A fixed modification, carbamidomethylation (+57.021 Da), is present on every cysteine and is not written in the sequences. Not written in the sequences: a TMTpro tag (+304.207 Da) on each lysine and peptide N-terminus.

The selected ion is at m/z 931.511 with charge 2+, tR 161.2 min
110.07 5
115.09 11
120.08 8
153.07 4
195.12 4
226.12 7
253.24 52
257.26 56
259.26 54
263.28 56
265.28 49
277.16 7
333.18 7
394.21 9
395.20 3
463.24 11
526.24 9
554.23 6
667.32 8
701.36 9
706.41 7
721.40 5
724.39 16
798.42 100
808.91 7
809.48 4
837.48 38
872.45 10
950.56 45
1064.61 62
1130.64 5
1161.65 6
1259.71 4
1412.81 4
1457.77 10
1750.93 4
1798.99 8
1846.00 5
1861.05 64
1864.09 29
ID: NFSAIINPPQACIL
Conf.: probable, 85%
Modified residues: only the fixed ones | Chemical formula: C78[13C]7H137N19[15N]2O23S | Monoisotopic mass: 1861.0092 Da | Matched intensity: 39% | Bonds covered: 5 of 13 | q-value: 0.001 | Organism: Cricetulus griseus | Termini: one end was not made by the enzyme | Residues the ladder does not order: N1-A4, P9-L14
Assigned peaks: y6 701.36, y7 798.42, b4 724.39, b5 837.48, b6 950.56, b7 1064.61, b8 1161.65, a5 809.48, int. PPQA 394.21, int. PPQAC 554.23, int. PPQACI 667.32, imm. F 120.08

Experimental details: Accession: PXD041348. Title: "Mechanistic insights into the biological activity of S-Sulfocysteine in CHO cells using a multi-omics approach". The sample derives from Cricetulus griseus. Conditions of this sample: run type: fraction series; strain: CHO-K1 GS; material: cells; extract: tryptic peptides, high pH reversed-phase fraction; fraction: fraction 4. Cleavage enzyme: trypsin. Mass spectrometer used: timsTOF Pro.